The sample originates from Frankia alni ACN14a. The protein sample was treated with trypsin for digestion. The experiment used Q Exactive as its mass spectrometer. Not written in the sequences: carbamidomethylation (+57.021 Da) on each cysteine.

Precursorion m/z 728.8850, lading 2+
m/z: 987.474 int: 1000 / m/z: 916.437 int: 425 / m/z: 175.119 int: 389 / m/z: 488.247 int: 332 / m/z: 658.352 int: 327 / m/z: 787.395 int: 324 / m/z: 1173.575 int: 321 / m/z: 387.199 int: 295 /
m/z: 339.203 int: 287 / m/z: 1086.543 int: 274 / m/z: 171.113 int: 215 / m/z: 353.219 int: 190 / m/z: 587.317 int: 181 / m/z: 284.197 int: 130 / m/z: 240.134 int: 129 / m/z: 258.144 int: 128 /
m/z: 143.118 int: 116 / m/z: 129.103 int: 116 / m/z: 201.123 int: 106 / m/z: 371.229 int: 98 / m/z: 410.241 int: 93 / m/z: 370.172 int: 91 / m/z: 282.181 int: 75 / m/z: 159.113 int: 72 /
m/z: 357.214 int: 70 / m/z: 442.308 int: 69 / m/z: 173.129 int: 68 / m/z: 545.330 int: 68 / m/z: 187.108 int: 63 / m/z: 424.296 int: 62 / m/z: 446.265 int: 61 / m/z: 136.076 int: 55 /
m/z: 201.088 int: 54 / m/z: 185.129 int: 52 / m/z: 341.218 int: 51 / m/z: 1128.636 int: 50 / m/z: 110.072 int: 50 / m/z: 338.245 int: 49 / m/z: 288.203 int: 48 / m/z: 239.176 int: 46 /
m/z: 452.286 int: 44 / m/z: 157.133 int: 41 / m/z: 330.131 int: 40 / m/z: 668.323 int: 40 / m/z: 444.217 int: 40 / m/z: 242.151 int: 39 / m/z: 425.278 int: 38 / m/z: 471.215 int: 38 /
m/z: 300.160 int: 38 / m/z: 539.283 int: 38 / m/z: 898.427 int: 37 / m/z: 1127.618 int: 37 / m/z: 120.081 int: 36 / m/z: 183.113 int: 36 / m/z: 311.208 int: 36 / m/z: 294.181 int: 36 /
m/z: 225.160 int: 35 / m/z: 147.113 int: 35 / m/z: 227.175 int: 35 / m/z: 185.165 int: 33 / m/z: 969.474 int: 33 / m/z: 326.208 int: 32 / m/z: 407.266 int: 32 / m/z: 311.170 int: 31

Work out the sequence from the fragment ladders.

The precursor at m/z 728.8850, charge 2+, has a neutral mass of 1455.755 Da.

y fragments, read from the C-terminus, starting with one water and one proton (19.018):
y1 175.119: +156.101 = R
y3 387.199: +212.080 = possibly D + P
y4 488.247: +101.048 = T
y5 587.317: +99.070 = V
y6 658.352: +71.035 = A
y7 787.395: +129.043 = E
y8 916.437: +129.042 = E
y9 987.474: +71.037 = A
y10 1086.543: +99.069 = V
y11 1173.575: +87.032 = S
Subtracting the last y ion from MH+: 283.19 = a stretch of undetermined residues

b ladder as read from the N-terminus, with a proton (1.007) as the base:
b2 171.113: +170.106 = possibly A + V, or G + L/I
b3 284.197: +113.084 = L/I
b4 371.229: +87.032 = S

Putting the steps together: [170.106]LSVAEEAVT[212.080]R. This is not a full sequence. L stands for leucine or isoleucine, which have the same mass.

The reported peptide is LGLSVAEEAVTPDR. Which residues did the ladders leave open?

170.106 Da is LG, whose residues add up to 170.106.
212.080 Da is PD, whose residues add up to 212.080.
Total: 1455.757 Da calculated, 1455.755 Da from the precursor.

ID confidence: 0.99
Peaks accounted for:
- 143.12: a2
- 159.11: internal-SV-CO
- 171.11: b2
- 173.13: internal-LS-CO
- 175.12: y1
- 183.11: internal-LS-H2O
- 187.11: internal-SV
- 201.09: internal-AE
- 201.12: internal-LS
- 240.13: internal-GLS-H2O
- 258.14: internal-GLS
- 284.20: b3
- 330.13: internal-AEE
- 353.22: b4-H2O
- 357.21: internal-GLSV
- 370.17: y3-NH3
- 371.23: b4
- 387.20: y3
- 452.29: b5-H2O
- 471.22: y4-NH3
- 488.25: y4
- 587.32: y5
- 658.35: y6
- 787.40: y7
- 898.43: y8-H2O
- 916.44: y8
- 987.47: y9
- 1086.54: y10
- 1173.58: y11